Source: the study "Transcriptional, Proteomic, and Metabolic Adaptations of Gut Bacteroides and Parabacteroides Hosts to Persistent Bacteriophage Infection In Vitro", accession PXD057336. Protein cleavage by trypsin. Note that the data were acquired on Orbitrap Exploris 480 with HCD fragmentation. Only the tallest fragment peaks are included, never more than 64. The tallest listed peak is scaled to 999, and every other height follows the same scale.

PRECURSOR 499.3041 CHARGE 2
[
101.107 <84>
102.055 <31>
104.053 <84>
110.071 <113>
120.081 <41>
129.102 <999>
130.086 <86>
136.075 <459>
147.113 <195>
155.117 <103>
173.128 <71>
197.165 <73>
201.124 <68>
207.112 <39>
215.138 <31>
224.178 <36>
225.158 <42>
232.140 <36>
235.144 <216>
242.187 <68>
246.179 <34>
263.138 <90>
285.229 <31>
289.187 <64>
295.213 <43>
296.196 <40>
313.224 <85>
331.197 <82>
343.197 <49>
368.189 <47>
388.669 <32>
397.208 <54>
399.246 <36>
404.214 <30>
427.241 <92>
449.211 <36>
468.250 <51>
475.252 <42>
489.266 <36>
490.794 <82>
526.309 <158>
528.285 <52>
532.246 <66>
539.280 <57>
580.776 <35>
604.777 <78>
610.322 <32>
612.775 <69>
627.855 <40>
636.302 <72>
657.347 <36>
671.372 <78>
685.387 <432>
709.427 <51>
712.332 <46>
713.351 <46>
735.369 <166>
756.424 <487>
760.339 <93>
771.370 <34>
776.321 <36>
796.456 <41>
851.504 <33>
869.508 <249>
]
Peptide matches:
* KLAPLADAAK	99%
PTMs: none
Molecular formula: C45H80N12O13
Calculated monoisotopic mass: 996.5968 Da
Error: -3.1 ppm
Intensity explained: 53%
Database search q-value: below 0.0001
Precursor neutral mass: 996.594 Da
Order not shown by the fragments: P4-L5
Annotated peaks: 101.107 = a(1); 129.102 = y(1)-H2O; 130.086 = y(1)-NH3; 147.113 = y(1); 201.124 = y(2)-NH3; 224.178 = b(2)-H2O; 225.158 = b(2)-NH3; 242.187 = b(2); 285.229 = a(3); 289.187 = y(3); 295.213 = b(3)-H2O; 296.196 = b(3)-NH3; 313.224 = b(3); 343.197 = y(7)^2; 397.208 = internal-PLAD; 404.214 = y(4); 475.252 = y(5); 490.794 = prec-NH3^2; 539.280 = internal-PLADAA; 685.387 = y(7); 709.427 = b(7); 756.424 = y(8); 851.504 = b(9); 869.508 = y(9)
Likely interfering peptide: NRGVVM(+15.99)NPVDHPMGGGEGR (4+, m/z 499.49): 232.140 = y(2); 427.241 = b(4); 526.309 = b(5); 532.246 = y(6); 760.339 = y(8)